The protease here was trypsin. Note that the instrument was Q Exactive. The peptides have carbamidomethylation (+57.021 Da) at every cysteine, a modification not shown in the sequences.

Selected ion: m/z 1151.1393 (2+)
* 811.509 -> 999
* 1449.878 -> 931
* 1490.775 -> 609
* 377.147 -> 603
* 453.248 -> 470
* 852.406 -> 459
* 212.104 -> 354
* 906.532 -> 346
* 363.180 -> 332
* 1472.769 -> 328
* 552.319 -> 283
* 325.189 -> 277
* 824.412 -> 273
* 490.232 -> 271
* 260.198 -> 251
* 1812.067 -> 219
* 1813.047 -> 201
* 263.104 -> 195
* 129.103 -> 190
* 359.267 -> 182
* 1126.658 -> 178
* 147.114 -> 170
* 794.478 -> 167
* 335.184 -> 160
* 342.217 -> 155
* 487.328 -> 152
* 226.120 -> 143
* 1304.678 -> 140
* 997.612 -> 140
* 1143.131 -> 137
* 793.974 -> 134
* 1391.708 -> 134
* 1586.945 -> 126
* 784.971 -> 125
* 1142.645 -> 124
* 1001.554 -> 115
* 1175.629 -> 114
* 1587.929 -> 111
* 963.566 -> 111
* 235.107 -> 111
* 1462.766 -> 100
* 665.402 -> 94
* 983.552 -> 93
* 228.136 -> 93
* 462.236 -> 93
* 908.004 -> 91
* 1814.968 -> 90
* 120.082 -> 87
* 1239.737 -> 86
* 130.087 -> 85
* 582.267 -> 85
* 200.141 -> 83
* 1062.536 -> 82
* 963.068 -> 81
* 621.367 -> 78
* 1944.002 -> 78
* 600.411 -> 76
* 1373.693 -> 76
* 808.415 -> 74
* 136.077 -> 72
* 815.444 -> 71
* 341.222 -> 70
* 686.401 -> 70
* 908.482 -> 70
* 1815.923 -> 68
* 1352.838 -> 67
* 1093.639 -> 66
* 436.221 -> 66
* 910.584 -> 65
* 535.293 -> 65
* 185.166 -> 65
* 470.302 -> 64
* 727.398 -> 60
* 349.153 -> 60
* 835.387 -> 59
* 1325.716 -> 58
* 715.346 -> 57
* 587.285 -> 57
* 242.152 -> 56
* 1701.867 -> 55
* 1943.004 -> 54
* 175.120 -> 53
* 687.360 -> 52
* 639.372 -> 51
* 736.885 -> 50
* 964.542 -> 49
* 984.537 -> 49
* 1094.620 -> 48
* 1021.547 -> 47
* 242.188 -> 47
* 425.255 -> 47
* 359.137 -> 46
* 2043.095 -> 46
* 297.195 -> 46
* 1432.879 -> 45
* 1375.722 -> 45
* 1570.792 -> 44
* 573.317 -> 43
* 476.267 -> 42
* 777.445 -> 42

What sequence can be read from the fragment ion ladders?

Precursor m/z 1151.1393 at 2+ works out to 2300.264 Da neutral mass.

Series: y; read from: C-terminus; start: water plus a proton (19.018):
y1 147.114: +128.096 = K
y2 260.198: +113.084 = L/I
y3 359.267: +99.069 = V
y4 487.328: +128.061 = Q
y5 600.411: +113.083 = L/I
y7 811.509: +211.098 = perhaps N + P (order unknown)
y8 910.584: +99.075 = V
y9 997.612: +87.028 = S
y10 1126.658: +129.046 = E
y11 1239.737: +113.079 = L/I
y12 1352.838: +113.101 = L/I
y13 1449.878: +97.040 = P
y14 1586.945: +137.067 = H
y16 1812.067: +225.122 = perhaps P + Q (order unknown)
Between the last y ion and the whole peptide (MH+): 489.20 = a stretch that the mass alone does not identify

b-ion series, N-terminus onward, starting at 1.007 (a proton):
b2 263.104: +262.097 = perhaps D + F, or M + M (order unknown)
b3 377.147: +114.043 = N
b4 490.232: +113.085 = L/I
b5 587.285: +97.053 = P
b6 715.346: +128.061 = Q
b7 852.406: +137.060 = H
b9 1062.536: +210.130 = perhaps L/I + P (order unknown)
b10 1175.629: +113.093 = L/I
b11 1304.678: +129.049 = E
b12 1391.708: +87.030 = S
b13 1490.775: +99.067 = V
b15 1701.867: +211.092 = perhaps N + P (order unknown)
b16 1814.968: +113.101 = L/I

These steps get as far as <262.097>NLPQHPLLESV<211.092>LQVLK, leaving the gaps open. I and L are not distinguished.

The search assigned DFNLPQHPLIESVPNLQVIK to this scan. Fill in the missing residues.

DF weighs 262.095, for the gap of 262.097.
PN weighs 211.096, for the gap of 211.092.
Calculated mass 2300.253 Da; observed 2300.264 Da.

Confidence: 99%
Assignments:
immonium F: 120.082
y1-H2O: 129.103
y1-NH3: 130.087
y1: 147.114
internal-NL-CO: 200.141
internal-PN: 212.104
internal-PQ: 226.120
internal-NL: 228.136
a2: 235.107
internal-LQ: 242.152
y2-H2O: 242.188
y2: 260.198
b2: 263.104
internal-NLP: 325.189
internal-LQV: 341.222
a3: 349.153
b3-H2O: 359.137
y3: 359.267
internal-PQH: 363.180
b3: 377.147
internal-NLPQ: 453.248
a4: 462.236
y4-NH3: 470.302
internal-LPQH: 476.267
y4: 487.328
b4: 490.232
internal-PNLQV: 552.319
internal-PQHPL: 573.317
b5: 587.285
y5: 600.411
internal-PLIESV: 639.372
internal-PNLQVI: 665.402
internal-PQHPLI: 686.401
b12-H2O++: 687.360
b6: 715.346
b13-H2O++: 736.885
y14-H2O++: 784.971
y14++: 793.974
y7-NH3: 794.478
y7: 811.509
a7: 824.412
b7-NH3: 835.387
b7: 852.406
y16++: 906.532
y8: 910.584
y17++: 963.068
y17++ 13C: 963.566
y9: 997.612
b18++: 1021.547
b9: 1062.536
y19++: 1093.639
y10: 1126.658
precursor-NH3++: 1142.645
b10: 1175.629
y11: 1239.737
b11: 1304.678
y12: 1352.838
b12-H2O: 1373.693
b12: 1391.708
y13: 1449.878
b13-H2O: 1472.769
b13: 1490.775
b14-NH3: 1570.792
y14: 1586.945
b15: 1701.867
y16: 1812.067
b16: 1814.968
b17: 1943.004
b17 13C: 1944.002